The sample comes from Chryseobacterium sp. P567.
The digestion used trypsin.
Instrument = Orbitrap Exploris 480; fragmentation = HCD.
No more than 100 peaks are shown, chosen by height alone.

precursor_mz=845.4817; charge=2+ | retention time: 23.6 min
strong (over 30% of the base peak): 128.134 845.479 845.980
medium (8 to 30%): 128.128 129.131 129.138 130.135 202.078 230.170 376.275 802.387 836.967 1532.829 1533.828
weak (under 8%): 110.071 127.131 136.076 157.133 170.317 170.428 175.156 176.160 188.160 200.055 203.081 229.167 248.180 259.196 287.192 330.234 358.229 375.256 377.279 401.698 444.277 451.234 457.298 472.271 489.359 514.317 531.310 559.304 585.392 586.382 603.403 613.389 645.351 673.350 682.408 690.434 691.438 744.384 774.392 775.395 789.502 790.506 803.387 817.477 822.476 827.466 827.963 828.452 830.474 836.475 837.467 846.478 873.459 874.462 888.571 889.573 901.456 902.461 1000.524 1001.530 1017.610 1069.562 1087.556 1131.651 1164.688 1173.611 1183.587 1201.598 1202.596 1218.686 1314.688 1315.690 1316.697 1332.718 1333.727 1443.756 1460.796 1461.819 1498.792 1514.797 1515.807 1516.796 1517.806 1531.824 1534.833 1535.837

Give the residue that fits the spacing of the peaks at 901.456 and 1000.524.
A gap of 99.068 fits valine (V), residue mass 99.068.

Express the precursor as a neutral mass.
Take the m/z, subtract 1.00728, multiply what remains by 2, and you get 1688.949 Da.

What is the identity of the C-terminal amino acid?
Lysine, written K.

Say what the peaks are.
845.48 parent++
845.98 parent++ isotope
128.13 reporter ion
129.13 reporter ion
130.14 reporter ion
129.14 reporter ion
230.17 tag ion
376.28 y1
836.97 parent-NH3++
128.13 reporter ion
802.39 b6
690.43 y4
127.13 reporter ion
901.46 b7
1000.52 b8
789.50 y5
1201.60 b10
837.47 parent-NH3++ isotope
836.48 parent-H2O++
846.48 parent++ 2nd isotope
489.36 y2
888.57 y6
603.40 y3
472.27 b3
1314.69 b11
358.23 b2
774.39 a6
559.30 b4
1087.56 b9
287.19 b1
673.35 b5
803.39 b6 isotope
330.23 a2
1202.60 b10 isotope
1017.61 y7
1001.53 b8 isotope
1218.69 y9
873.46 a7
1131.65 y8
1315.69 b11 isotope
902.46 b7 isotope
444.28 a3
1183.59 b10-H2O
531.31 a4
691.44 y4 isotope
377.28 y1 isotope
790.51 y5 isotope
889.57 y6 isotope
775.40 a6 isotope
645.35 a5
585.39 y3-H2O
1173.61 a10
259.20 a1
1316.70 b11 2nd isotope
874.46 a7 isotope

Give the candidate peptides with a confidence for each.
(+229.16)-GANSNEVVSNIK(+229.16)
Conf.: 99%
Close rivals: nothing close